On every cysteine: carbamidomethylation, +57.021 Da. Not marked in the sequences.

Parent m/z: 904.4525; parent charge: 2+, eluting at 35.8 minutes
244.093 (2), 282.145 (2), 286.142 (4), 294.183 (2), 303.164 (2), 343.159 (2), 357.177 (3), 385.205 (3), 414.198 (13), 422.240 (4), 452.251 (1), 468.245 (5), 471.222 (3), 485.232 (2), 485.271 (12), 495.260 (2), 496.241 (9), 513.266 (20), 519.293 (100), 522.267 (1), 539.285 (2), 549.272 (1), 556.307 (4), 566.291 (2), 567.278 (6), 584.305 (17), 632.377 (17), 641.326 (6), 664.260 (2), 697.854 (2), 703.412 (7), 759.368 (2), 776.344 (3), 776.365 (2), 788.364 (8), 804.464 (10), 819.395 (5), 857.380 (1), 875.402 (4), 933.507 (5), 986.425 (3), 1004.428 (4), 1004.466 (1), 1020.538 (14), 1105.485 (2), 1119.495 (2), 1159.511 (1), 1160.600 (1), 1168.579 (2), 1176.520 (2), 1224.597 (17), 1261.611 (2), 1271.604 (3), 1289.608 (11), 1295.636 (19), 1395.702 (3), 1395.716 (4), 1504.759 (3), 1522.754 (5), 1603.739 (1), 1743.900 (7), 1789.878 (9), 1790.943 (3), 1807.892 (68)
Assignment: GLDQVAGM(+15.99)SETALPGAFK [99%]
Modifications: oxidation on M8
Elemental formula: C78H126N20O27S
Calculated mass: 1806.8822 Da
Matched intensity: 87%
Source protein: Myosin-9 (Myh9, Q8VDD5)
Position in protein: 620-637
Organism: Mus musculus
Fragment assignments: 519.293 (y5), 1807.892 (p), 513.266 (b5), 1295.636 (y13), 1224.597 (y12), 632.377 (y6), 584.305 (b6), 1020.538 (y10), 414.198 (b4), 485.271 (a5), 1289.608 (b13), 804.464 (y8), 496.241 (b5-17), 788.364 (b8), 703.412 (y7), 567.278 (b6-17), 641.326 (b7), 933.507 (y9), 1522.754 (y15), 819.395 (y16(2+)), 422.240 (y4), 1004.428 (b10), 556.307 (a6), 875.402 (b9), 286.142 (b3), 357.177 (int. LDQ), 986.425 (b10-18), 1504.759 (y15-18), 1271.604 (b13-18), 244.093 (int. DQ), 1261.611 (a13), 1176.520 (b12), 294.183 (y2), 343.159 (int. DQV), 1105.485 (b11), 697.854 (y14(2+)), 495.260 (b5-18), 566.291 (b6-18), 1160.600 (y12-64), 857.380 (b9-18)

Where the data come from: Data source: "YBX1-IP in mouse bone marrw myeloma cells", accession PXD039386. The sample is from Mus musculus. Conditions of this sample: material: bone marrow myeloma cells; treatment: immunoprecipitation with anti-YBX1 antibody; extract: YBX1 immunoprecipitate, in-gel trypsin digest. Digest: trypsin. Precursors were fragmented using CID; instrument: Q Exactive HF.